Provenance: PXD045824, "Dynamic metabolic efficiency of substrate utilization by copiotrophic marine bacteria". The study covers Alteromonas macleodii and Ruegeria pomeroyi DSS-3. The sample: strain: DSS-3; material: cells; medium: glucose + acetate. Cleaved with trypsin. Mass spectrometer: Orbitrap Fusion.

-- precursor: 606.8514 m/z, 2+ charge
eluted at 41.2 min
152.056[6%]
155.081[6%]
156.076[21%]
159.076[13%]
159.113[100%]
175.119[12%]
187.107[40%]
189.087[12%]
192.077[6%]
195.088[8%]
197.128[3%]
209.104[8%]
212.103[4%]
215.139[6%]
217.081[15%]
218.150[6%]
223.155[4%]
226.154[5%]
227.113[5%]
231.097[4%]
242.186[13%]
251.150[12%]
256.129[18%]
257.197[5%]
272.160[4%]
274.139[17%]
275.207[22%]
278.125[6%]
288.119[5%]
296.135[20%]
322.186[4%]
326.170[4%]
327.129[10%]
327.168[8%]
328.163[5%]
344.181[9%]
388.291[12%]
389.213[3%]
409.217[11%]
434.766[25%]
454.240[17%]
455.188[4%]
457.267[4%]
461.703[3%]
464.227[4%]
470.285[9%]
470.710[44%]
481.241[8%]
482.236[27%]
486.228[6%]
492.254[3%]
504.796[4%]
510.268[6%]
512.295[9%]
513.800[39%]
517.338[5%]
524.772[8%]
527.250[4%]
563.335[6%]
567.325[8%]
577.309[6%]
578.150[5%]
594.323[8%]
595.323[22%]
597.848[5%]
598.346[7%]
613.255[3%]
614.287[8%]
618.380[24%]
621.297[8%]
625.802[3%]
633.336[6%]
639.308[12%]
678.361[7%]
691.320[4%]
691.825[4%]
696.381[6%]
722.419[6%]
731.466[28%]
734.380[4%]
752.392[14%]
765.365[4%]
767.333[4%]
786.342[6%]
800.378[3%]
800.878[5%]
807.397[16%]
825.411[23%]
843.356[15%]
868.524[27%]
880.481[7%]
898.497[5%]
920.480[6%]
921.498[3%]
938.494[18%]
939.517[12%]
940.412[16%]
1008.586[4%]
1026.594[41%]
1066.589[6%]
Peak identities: 275.21 y2 +KK, 388.29 y3 +L, 517.34 y4 +E, 618.38 y5 +T, 731.47 y6 +L, 868.52 y7 +H, 434.77 y7^2+, 470.29 y8^2+ +A, 1026.59 y9 +S, 513.80 y9^2+, 563.34 y10^2+ +V, 187.11 b2 +SV, 274.14 b3 +S, 482.24 b5 +AH, 595.32 b6 +L, 825.41 b8 +TE, 938.49 b9 +L, 1066.59 b10 +K, 257.20 y2-H2O, 1008.59 y9-H2O, 504.80 y9-H2O^2+, 256.13 b3-H2O, 327.17 b4-H2O, 464.23 b5-H2O, 577.31 b6-H2O, 678.36 b7-H2O, 807.40 b8-H2O, 920.48 b9-H2O, 159.11 a2, 454.24 a5, 567.33 a6, 597.85 precursor-H2O^2+, 197.13 internal-LT-H2O, 209.10 internal-AH, 215.14 internal-LT, 223.16 internal-HL-CO, 231.10 internal-TE, 242.19 internal-LK, 251.15 internal-HL, 278.13 internal-SAH-H2O, 296.14 internal-SAH, 322.19 internal-AHL, 326.17 internal-LTE-H2O, 344.18 internal-LTE, 409.22 internal-SAHL, 457.27 internal-LTEL, 481.24 internal-HLTE, 598.35 precursor-H2O^2+ iso1
Putative peptide: SVSAHLTELKK (0.99)
Mods: none; Formula: C53H93N15O17; Precursor mass error: +0.7 ppm; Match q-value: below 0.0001; Source protein: DUF465 domain-containing protein (SPO0322, Q5LXB2); Protein positions: 2-12; Protein's organism: Ruegeria pomeroyi; Neutral mass: 1211.688 Da; Residues whose order the peaks leave open: none
Likely co-fragmented peptide: SALPGGDGASATAH, 2+, precursor 606.29. Ions: 156.08 y1, 159.08 b2, 227.11 y2, 272.16 b3, 328.16 y3, 486.23 y5, 614.29 y7, 786.34 y9, 843.36 y10, 940.41 y11